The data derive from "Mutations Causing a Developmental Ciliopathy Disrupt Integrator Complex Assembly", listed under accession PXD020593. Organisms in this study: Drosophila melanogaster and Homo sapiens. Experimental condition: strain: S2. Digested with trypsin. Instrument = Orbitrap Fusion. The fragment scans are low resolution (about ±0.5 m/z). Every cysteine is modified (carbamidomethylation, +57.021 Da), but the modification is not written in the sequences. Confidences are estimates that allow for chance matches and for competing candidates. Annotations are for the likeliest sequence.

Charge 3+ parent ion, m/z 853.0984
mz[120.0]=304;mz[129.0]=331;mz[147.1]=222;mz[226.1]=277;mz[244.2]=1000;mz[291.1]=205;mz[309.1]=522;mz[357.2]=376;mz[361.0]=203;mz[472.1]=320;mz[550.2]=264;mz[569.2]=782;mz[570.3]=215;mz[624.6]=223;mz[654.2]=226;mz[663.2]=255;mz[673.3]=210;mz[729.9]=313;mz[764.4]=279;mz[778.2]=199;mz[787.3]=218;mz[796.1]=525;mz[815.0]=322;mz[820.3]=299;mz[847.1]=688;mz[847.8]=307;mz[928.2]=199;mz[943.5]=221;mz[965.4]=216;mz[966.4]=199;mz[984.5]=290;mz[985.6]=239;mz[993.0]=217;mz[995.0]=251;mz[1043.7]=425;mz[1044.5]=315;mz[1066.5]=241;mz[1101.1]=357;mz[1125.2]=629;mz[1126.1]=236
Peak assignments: 147.1 = y1; 244.2 = y2; 357.2 = y3; 569.2 = y5; 984.5 = y9; 673.3 = y12++; 729.9 = y13++; 943.5 = y17++; 993.0 = y18++; 1125.2 = y20++; 796.1 = y21+++; 815.0 = y22+++; 309.1 = b3; 550.2 = b10++; 995.0 = b18++; 1101.1 = b20++; 129.0 = y1-H2O; 226.1 = y2-H2O; 291.1 = b3-H2O; 654.2 = b6-H2O; 472.1 = b4 or y4; 787.3 = y14++ or b14++; 1043.7 = y19++ or b19++; 847.1 = parent-H2O+++; 570.3 = y5 isotope
Possible identities: {"NGHYTVQALDLHSHSQTVPDLPK": "firm, 99%"}
Modifications: none
Chemical formula: C112H173N33O36
Error: +0.5 ppm
Cleavages seen: 12 of 22
Source protein: Integrator complex subunit 1 (IntS1, Q9W1C5)
Location: 1232-1254
Measured neutral mass: 2556.273 Da